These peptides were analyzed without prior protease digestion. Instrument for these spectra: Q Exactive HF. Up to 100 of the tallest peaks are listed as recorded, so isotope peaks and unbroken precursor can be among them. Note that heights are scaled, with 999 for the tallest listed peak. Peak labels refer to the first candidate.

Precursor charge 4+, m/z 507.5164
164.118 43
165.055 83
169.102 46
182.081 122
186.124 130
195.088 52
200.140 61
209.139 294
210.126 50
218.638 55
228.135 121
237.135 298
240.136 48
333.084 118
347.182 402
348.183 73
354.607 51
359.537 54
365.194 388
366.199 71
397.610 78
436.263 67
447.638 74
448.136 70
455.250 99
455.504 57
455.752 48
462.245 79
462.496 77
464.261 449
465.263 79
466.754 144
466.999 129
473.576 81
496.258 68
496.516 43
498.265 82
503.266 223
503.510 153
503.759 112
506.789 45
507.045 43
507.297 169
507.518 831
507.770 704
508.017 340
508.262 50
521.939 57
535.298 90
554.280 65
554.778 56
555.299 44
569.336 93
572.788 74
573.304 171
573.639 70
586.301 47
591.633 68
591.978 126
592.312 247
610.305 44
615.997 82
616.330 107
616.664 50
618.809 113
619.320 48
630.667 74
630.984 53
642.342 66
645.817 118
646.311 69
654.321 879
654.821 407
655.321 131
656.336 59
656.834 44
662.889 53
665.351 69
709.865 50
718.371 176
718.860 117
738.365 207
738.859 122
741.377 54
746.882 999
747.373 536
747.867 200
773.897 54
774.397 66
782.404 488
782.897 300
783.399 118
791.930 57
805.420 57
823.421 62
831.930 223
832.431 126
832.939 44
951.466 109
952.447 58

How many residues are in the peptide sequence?
It contains 18 residues.

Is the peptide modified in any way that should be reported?
No modifications to list.

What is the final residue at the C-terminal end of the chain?
Tyrosine [Y].

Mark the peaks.
182.081 y1; 186.124 internal-GK; 200.140 internal-KA; 209.139 a2; 228.135 internal-VQ; 237.135 b2; 347.182 b3-H2O; 348.183 b3-H2O isotope; 359.537 b10^3+; 365.194 b3; 366.199 b3 isotope; 464.261 b4; 465.263 b4 isotope; 498.265 y13^3+; 503.266 precursor-NH3^4+; 507.518 precursor^4+; 507.770 precursor^4+ isotope; 508.017 precursor^4+ 2nd isotope; 521.939 y14^3+; 535.298 b5; 554.280 y9^2+; 554.778 y9^2+ isotope; 573.304 b16^3+; 573.639 b16^3+ isotope; 592.312 b6; 615.997 b17^3+; 616.330 b17^3+ isotope; 616.664 b17^3+ 2nd isotope; 618.809 y10^2+; 630.667 y17^3+; 645.817 y11-NH3^2+; 654.321 y11^2+; 654.821 y11^2+ isotope; 655.321 y11^2+ 2nd isotope; 709.865 y12-NH3^2+; 718.371 y12^2+; 738.365 y13-NH3^2+; 746.882 y13^2+; 773.897 y14-NH3^2+; 774.397 y14-NH3^2+ isotope; 782.404 y14^2+; 823.421 y15-NH3^2+; 831.930 y15^2+; 832.431 y15^2+ isotope; 832.939 y15^2+ 2nd isotope; 951.466 y8

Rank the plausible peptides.
HVQVAGKAERPTARSEQY, 99%

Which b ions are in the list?
b2, b3, b4, b5, b6, b10, b16 and b17.

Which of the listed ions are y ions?
y1, y8, y9, y10, y11, y12, y13, y14, y15 and y17.

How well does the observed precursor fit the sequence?
Taking 507.5159 as the calculated m/z, the error equals +1.0 ppm.

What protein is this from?
Rho GTPase-activating protein 6 (ARHGAP6, O43182), residues 823 to 840.